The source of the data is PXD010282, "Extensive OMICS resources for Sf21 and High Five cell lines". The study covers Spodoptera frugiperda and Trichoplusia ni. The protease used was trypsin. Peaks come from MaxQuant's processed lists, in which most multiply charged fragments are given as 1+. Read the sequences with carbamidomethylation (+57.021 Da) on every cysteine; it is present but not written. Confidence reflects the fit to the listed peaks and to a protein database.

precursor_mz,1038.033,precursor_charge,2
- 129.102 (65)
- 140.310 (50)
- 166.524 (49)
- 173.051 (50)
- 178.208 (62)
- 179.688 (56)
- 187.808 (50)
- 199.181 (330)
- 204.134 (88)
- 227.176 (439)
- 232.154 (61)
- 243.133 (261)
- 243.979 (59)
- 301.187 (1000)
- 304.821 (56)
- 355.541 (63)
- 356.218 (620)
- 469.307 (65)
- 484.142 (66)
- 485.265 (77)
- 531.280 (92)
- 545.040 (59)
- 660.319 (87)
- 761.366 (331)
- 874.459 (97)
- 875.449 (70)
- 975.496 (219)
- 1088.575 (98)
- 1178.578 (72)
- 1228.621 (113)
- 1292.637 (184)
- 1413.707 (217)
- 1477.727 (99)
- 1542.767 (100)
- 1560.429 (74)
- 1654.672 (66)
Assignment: LLELEGQGM[+15.9949]LTITETEPGK - 0.99
Modified residues: oxidation on M9; Elemental formula: C89H151N21O33S; Share of listed intensity explained: 75%; Taxon: Trichoplusia ni; Residues the ladder does not order: G6-Q7, G8-M9, T15-E16, G18-K19
Interpreted peaks: y2 (204.13), y3 (301.19), y5 (531.28), y6 (660.32), y7 (761.37), y8 (874.46), y9 (975.50), y10 (1088.58), y12 (1292.64), y14 (1477.73), b2 (227.18), b3 (356.22), b4 (469.31), y1-H2O (129.10), y15-CH4SO (1542.77), a2 (199.18), int(LE) (243.13)